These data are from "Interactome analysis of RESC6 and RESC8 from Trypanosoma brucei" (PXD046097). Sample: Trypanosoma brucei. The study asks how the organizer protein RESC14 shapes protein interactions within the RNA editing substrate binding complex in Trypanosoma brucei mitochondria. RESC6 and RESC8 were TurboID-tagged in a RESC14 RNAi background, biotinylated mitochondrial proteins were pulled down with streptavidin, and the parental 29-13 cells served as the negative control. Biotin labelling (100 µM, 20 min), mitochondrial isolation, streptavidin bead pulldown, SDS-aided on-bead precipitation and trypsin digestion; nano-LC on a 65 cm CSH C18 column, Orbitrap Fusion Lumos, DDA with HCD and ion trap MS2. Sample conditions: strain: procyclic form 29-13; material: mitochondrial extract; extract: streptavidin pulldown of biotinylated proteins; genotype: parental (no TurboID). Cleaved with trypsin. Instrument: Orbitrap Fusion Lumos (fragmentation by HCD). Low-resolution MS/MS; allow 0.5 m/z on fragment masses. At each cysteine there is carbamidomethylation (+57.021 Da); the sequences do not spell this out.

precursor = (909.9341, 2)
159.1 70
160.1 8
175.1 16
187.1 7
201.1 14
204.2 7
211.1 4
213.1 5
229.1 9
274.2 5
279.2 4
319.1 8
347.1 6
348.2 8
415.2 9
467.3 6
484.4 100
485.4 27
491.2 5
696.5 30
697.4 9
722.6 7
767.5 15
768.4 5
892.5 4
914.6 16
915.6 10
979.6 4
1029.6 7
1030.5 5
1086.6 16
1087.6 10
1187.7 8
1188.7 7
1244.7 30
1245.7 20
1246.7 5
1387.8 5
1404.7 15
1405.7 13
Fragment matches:
  175.1 y1+
  274.2 y2+
  484.4 y4+
  696.5 y6+
  767.5 y7+
  914.6 y8+
  1029.6 y9+
  1086.6 y10+
  1187.7 y11+
  1244.7 y12+
  1404.7 y13+
  229.1 b2+
  415.2 b3+
  467.3 y4-NH3+
  1387.8 y13-NH3+
  211.1 b2-H2O+
  201.1 a2+
  159.1 Imm-W
  485.4 y4+ 13C
  697.4 y6+ 13C
  768.4 y7+ 13C
  915.6 y8+ 13C
  1030.5 y9+ 13C
  1087.6 y10+ 13C
  1188.7 y11+ 13C
  1245.7 y12+ 13C
  1405.7 y13+ 13C
Putative peptide: DLWCGTGDFAPDPLVR
Confidence: 99%
Calculated mass: 1817.8407 Da
Explained intensity: 86%
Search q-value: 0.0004
Source protein: Nucleoside-diphosphate kinase (Tb10.6k15.3460, Q38AP0)
Species: Trypanosoma brucei
Observed mass: 1817.854 Da